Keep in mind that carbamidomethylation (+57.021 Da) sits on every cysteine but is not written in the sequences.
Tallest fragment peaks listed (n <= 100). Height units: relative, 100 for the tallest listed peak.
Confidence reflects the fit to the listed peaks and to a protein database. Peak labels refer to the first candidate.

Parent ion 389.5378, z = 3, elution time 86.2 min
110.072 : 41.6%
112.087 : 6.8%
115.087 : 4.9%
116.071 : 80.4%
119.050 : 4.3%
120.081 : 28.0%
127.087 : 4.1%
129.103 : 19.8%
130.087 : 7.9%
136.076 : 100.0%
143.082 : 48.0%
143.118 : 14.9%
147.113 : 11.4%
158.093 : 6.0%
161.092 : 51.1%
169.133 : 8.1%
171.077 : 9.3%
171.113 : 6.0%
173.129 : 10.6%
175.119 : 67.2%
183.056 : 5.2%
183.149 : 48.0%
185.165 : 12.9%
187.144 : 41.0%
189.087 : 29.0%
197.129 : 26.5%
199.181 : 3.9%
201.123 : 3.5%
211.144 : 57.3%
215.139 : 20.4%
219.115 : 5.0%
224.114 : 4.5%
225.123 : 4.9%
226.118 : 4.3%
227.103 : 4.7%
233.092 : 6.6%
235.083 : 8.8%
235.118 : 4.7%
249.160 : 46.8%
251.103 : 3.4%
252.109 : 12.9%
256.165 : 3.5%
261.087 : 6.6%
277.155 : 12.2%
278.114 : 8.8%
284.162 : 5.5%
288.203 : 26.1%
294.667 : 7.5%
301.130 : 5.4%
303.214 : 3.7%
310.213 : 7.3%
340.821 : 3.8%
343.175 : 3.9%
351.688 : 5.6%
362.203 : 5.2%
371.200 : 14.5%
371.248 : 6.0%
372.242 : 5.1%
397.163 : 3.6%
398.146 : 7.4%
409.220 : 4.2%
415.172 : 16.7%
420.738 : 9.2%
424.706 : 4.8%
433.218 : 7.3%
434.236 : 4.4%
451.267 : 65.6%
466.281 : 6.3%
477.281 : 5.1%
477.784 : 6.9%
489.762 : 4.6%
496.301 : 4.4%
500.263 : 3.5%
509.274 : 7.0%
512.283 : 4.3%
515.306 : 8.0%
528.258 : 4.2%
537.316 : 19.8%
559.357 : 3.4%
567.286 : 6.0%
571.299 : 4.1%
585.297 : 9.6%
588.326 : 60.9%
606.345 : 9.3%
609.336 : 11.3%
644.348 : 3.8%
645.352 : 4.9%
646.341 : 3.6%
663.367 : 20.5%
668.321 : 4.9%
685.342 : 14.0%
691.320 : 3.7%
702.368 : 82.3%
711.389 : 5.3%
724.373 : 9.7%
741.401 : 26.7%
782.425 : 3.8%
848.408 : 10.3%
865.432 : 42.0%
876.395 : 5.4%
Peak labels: {"110.072": "imm H", "112.087": "imm R-NH3", "136.076": "imm Y", "158.093": "y1-NH3", "161.092": "a2", "171.077": "b2-H2O", "175.119": "y1", "187.144": "TL-CO internal", "189.087": "b2", "197.129": "TL-H2O internal", "215.139": "TL internal", "224.114": "NH-CO internal", "249.160": "LY-CO internal", "252.109": "NH internal", "277.155": "LY internal", "278.114": "YN internal", "284.162": "b3-H2O", "288.203": "y2", "294.667": "y4++", "301.130": "HY internal", "343.175": "y5-NH3++", "351.688": "y5++", "415.172": "YNH internal", "424.706": "y6-NH3++", "433.218": "y6++", "434.236": "y3-NH3", "451.267": "y3", "489.762": "y7++", "528.258": "LYNH internal", "571.299": "y4-NH3", "588.326": "y4", "685.342": "y5-NH3", "702.368": "y5", "848.408": "y6-NH3", "865.432": "y6"}
Peptide matches:
  STLYNHYLR, probability 0.99
Mods: none
Theoretical neutral mass: 1165.5880 Da
Explained intensity: 55%
Organism: Homo sapiens
Observed mass: 1165.592 Da
Order not shown by the fragments: S1-T2

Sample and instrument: Sample from Homo sapiens. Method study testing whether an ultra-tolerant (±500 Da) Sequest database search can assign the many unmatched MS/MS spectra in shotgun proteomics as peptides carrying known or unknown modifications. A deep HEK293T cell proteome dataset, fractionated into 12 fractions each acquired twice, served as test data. Recorded for this sample: strain: HEK293T; material: cells; method: Q Exactive, data-dependent MS/MS. The peptides come from proteins digested with trypsin. Which fragmentation method? HCD.